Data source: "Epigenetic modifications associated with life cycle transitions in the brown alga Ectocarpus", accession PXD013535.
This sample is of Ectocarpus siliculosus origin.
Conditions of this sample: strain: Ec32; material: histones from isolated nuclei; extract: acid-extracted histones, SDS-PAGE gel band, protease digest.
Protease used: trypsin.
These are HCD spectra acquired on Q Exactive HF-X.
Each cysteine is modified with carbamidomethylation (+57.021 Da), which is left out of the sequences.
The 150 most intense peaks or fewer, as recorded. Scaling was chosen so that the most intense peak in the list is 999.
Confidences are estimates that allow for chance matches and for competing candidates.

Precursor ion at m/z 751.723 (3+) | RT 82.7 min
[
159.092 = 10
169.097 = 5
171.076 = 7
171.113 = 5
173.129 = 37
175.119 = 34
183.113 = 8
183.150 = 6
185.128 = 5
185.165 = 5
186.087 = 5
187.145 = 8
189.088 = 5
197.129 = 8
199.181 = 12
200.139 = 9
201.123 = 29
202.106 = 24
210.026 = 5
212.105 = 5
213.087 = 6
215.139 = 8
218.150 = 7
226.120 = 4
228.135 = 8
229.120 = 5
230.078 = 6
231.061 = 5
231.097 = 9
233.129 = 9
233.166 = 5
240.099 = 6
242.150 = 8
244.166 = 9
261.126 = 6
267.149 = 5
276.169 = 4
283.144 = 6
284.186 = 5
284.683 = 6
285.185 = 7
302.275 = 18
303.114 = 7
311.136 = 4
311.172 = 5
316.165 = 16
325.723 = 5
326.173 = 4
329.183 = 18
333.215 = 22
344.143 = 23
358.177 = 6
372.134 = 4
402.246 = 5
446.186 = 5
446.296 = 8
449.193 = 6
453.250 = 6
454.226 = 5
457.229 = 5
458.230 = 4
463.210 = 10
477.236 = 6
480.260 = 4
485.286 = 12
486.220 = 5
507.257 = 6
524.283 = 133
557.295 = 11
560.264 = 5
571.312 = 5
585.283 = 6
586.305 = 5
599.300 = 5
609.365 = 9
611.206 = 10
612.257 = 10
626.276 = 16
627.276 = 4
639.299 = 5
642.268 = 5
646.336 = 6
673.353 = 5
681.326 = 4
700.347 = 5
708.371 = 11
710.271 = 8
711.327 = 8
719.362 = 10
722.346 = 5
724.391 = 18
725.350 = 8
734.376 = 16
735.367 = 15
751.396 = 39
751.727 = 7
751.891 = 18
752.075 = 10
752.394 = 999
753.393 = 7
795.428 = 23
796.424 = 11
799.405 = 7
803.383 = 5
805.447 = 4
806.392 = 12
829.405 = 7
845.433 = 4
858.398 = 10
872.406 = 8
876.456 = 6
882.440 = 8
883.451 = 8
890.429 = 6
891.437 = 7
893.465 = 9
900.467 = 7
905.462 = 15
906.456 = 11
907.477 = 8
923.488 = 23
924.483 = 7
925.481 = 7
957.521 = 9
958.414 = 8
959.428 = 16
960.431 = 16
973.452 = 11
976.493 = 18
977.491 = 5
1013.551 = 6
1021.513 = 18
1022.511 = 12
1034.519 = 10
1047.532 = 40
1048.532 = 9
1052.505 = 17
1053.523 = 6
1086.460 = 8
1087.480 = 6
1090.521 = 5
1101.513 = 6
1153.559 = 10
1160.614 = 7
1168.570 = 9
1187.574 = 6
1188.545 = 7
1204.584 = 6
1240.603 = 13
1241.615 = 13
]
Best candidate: SLQVELTELSTEQADYISVK
How sure: very strong
Modifications: none
Molecular formula: C98H161N23O37
Matched intensity: 13%
Bonds covered: 12 of 19
Source protein: Adenosylhomocysteinase (SAH1, D7G8Q4)
Order not shown by the fragments: S1-L2, V4-E5, L6-E8, T11-E12, S18-K20
Ion assignments: 173.129 a2, 183.113 b2-H2O, 201.123 b2, 215.139 y4-NH3 2+, 311.172 b3-H2O, 329.183 b3, 333.215 y3, 446.186 internal STEQ, 446.296 y4, 557.295 b5, 609.365 y5, 724.391 y6, 751.727 prec 3+, 795.428 y7, 796.424 y7 isotope, 900.467 b8, 905.462 y8-H2O, 923.488 y8, 1013.551 b9, 1034.519 y9-H2O, 1153.559 y10, 1240.603 y11, 1241.615 y11 isotope